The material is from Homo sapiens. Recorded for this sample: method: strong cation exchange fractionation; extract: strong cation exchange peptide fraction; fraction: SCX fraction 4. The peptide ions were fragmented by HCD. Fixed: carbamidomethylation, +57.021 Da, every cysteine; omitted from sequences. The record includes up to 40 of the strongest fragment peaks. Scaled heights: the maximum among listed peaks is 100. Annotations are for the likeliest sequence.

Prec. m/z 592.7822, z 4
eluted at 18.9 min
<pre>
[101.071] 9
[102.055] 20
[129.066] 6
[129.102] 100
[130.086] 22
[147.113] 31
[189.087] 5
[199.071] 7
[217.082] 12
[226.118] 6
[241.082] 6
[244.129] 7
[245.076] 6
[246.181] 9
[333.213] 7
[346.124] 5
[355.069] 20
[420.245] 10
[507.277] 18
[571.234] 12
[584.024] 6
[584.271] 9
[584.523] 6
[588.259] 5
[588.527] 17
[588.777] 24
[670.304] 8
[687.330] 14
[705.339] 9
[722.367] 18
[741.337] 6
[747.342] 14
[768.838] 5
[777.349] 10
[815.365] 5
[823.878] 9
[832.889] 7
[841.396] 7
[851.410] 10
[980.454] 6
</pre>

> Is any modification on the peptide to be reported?
Nope.

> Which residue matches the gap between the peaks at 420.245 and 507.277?
Gap: 87.032 | Match: serine (S) | Residue mass: 87.032

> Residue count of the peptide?
It has 21 residues.

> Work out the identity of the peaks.
147.11 y1+, 246.18 y2+, 333.21 y3+, 420.25 y4+, 507.28 y5+, 722.37 y7+, 851.41 y8+, 980.45 y9+, 777.35 y14++, 841.40 y15++, 747.34 y20+++, 129.10 y1-H2O+, 130.09 y1-NH3+, 705.34 y7-NH3+, 768.84 y14-NH3++, 832.89 y15-NH3++, 588.53 parent-NH3++++, 189.09 internal SE-CO, 199.07 internal SE-H2O, 217.08 internal SE, 244.13 internal DK, 346.12 internal SEE, 101.07 imm Q, 102.06 imm E, 588.78 parent-NH3++++ 13C

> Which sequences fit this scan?
* KQAVEMKNDKSEEEQSSSSVK - highly likely, 90%

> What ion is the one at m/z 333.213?
That's y3+ at m/z 333.213, in other words the last 3 residues (SVK), charge 1+.